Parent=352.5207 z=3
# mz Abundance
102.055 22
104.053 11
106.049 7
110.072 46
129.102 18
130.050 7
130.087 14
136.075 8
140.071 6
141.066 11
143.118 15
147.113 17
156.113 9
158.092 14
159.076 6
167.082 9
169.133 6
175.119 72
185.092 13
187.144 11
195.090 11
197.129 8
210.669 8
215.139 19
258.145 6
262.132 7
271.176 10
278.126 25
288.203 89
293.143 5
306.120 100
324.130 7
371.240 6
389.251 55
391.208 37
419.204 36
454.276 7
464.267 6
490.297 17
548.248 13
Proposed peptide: EGHLETTLR
Match confidence: 99%
Calculated monoisotopic mass: 1054.5407 Da
Bond coverage: 5 of 8
Taxon: Bacillus subtilis
Peaks accounted for: 175.119: y(1); 288.203: y(2); 389.251: y(3); 490.297: y(4); 324.130: b(3); 158.092: y(1)-NH3; 271.176: y(2)-NH3; 371.240: y(3)-H2O; 306.120: b(3)-H2O; 419.204: b(4)-H2O; 548.248: b(5)-H2O; 102.055: a(1); 159.076: a(2); 187.144: int. TL-CO; 197.129: int. TL-H2O; 215.139: int. TL; 110.072: H immonium

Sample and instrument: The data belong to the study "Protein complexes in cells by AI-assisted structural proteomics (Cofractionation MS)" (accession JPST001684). Sampled organism(s): Bacillus subtilis subsp. subtilis str. 168. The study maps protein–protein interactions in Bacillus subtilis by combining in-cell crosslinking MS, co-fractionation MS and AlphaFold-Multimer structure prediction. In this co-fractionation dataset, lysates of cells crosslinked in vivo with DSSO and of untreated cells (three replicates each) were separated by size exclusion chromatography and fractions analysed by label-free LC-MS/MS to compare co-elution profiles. Sample conditions: strain: 168. The proteins underwent trypsin digestion. The data come from Q Exactive.